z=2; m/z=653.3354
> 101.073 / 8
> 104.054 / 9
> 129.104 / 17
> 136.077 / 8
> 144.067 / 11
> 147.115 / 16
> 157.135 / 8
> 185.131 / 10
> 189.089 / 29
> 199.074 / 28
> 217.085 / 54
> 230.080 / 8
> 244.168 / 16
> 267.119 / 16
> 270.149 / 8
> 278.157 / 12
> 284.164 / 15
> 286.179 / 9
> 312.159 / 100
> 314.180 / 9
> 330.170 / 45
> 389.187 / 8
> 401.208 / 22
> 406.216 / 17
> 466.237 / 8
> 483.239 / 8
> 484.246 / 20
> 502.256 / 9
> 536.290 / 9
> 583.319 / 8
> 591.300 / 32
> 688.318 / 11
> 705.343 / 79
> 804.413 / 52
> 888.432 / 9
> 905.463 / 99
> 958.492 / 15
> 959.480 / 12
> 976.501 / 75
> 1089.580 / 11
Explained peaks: y_1 +K at 147.115 | y_2 +M at 278.157 | y_3 +Q at 406.216 | y_5 +GQ at 591.300 | y_6 +N at 705.343 | y_7 +V at 804.413 | y_8 +T at 905.463 | y_9 +A at 976.501 | y_10 +L at 1089.580 | b_2 +DT at 217.085 | b_3 +L at 330.170 | b_4 +A at 401.208 | b_5 +T at 502.256 | y_1-18 at 129.104 | y_3-17 at 389.187 | y_6-17 at 688.318 | y_8-17 at 888.432 | y_9-18 at 958.492 | y_9-17 at 959.480 | y_10-18(2+) at 536.290 | b_2-18 at 199.074 | b_3-18 at 312.159 | b_5-18 at 484.246 | b_6-18 at 583.319 | a_2 at 189.089 | int(LA-28) at 157.135 | int(LA) at 185.131 | int(TLA) at 286.179 | Q immonium at 101.073 | M immonium at 104.054
Proposed peptide: DTLATVNGQQMK, near certain, 99%
Intensity explained: 88%
Backbone bonds with an ion: 9 of 11
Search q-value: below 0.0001
Taxon: Leuconostoc gelidum
Observed mass: 1304.656 Da
Order not shown by the fragments: D1-T2, G8-Q9

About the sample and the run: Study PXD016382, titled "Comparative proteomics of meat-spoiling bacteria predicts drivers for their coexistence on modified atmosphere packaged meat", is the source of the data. Recorded for this sample: material: bacterial cells; medium: meat simulation medium; time: exponential growth phase. Digestion of the proteins employed trypsin. Fragment spectra were generated by HCD and measured on Q Exactive HF-X.